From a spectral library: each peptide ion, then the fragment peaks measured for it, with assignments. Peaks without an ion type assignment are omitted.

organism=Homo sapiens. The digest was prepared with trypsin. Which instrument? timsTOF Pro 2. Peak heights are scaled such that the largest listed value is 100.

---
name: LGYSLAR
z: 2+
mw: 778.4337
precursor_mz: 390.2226
ions:
  359.237: 4  # y3
  421.209: 2  # b4
  428.261: 1  # y4-18
  446.268: 22  # y4
  591.325: 2  # y5-18
  609.331: 27  # y5
  666.353: 100  # y6
Confidence in the match: 0.98